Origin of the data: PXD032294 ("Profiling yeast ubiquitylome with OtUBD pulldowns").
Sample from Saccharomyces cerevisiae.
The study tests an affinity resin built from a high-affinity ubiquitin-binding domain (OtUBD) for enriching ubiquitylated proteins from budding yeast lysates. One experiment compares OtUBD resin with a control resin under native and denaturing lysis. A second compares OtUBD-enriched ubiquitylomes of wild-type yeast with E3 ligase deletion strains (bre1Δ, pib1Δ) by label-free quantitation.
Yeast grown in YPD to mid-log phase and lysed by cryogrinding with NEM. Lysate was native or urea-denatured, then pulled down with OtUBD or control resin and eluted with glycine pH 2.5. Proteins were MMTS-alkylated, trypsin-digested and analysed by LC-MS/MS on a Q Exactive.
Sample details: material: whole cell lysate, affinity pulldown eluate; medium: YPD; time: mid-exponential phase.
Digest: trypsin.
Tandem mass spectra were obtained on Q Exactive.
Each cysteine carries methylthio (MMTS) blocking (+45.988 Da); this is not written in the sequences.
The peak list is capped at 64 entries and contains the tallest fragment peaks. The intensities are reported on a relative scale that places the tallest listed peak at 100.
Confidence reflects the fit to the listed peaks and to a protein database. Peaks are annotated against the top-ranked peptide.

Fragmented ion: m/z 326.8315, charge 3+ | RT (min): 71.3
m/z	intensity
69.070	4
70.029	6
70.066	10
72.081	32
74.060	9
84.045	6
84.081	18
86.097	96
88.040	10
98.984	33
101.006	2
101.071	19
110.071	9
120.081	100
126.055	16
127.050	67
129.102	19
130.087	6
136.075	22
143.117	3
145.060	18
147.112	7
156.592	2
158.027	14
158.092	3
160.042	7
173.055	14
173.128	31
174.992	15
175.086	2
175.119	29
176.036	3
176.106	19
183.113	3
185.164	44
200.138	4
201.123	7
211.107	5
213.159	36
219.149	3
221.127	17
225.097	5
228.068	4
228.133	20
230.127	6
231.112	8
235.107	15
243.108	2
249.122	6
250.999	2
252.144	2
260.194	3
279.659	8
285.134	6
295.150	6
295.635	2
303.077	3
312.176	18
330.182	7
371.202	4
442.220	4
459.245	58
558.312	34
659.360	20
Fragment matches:
y1 175.119
y2 312.176
y2++ 156.592
y3 459.245
y3++ 230.127
y4 558.312
y4++ 279.659
y5 659.360
y5++ 330.182
b2 173.055
y1-NH3 158.092
y2-NH3 295.150
y3-NH3 442.220
a2 145.060
imm(V) 72.081
imm(T) 74.060
imm(D) 88.040
imm(H) 110.071
imm(F) 120.081
Peptide candidates:
- GDFTVFHR, probability 99%
Modified residues: none
Elemental formula: C45H63N13O12
Share of listed intensity explained: 38%
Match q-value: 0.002
Order not fixed by the main ion series: G1-D2